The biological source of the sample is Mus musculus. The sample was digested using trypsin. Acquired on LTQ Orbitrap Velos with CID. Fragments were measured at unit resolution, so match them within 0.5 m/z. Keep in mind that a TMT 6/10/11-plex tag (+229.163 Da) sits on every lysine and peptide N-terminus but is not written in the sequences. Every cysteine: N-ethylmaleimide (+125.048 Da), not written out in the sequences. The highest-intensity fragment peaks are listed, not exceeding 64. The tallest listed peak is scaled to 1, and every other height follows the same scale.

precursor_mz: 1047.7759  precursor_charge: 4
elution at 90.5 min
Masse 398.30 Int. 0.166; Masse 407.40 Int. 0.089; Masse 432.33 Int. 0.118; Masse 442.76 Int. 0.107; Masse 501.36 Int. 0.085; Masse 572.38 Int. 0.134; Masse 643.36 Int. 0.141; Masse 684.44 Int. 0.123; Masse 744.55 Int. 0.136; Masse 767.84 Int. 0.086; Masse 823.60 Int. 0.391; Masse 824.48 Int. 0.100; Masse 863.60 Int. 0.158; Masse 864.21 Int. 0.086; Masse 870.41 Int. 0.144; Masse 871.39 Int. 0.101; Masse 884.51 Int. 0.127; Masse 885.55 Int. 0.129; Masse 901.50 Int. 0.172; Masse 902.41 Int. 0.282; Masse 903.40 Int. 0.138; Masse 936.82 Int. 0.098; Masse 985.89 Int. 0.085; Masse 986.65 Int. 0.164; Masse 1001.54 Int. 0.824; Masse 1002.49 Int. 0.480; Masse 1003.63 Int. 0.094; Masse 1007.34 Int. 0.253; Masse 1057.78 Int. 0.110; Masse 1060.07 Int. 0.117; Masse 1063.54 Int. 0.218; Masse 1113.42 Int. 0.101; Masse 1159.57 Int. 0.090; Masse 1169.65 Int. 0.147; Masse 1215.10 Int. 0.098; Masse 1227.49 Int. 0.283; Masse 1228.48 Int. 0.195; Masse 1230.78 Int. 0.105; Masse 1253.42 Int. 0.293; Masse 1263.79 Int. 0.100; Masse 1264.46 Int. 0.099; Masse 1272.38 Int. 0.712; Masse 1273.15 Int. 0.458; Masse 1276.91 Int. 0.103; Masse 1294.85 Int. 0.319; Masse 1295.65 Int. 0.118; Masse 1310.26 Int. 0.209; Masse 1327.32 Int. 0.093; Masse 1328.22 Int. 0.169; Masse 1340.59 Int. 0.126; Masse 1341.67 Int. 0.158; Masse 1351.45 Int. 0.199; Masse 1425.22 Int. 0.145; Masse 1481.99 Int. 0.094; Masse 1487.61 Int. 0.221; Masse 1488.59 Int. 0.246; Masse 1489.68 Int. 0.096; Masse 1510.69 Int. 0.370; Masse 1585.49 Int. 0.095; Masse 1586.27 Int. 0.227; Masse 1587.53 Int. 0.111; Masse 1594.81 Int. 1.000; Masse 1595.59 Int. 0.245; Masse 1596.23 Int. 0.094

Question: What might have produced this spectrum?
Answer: LSAAATSAVPAPNHQPEVFCNQIFINNEWHDAVSR (confident, 99%)

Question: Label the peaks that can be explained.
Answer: 432.33 = y4, 684.44 = y6, 870.41 = y7, 1113.42 = y9, 1227.49 = y10, 1340.59 = y11, 1487.61 = y12, 1272.38 = y20^2, 1510.69 = y24^2, 1007.34 = y24^3, 501.36 = b3, 572.38 = b4, 643.36 = b5, 902.41 = b8, 1001.54 = b9, 1169.65 = b11, 823.60 = b15^2, 985.89 = b18^2, 1230.78 = b21^2, 1294.85 = b22^2, 1351.45 = b23^2, 884.51 = b8-H2O, 744.55 = b6 or y12^2, 936.82 = b17^2 or y22^3, 871.39 = y7 13C, 903.40 = b8 13C, 1002.49 = b9 13C, 1228.48 = y10 13C, 1488.59 = y12 13C

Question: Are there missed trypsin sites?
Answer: Missed sites: 0.

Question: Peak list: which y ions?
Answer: y4, y6, y7, y9, y10, y11, y12, y20 and y24.

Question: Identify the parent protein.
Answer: Aldehyde dehydrogenase, mitochondrial (Aldh2, P47738), residues 19 to 53.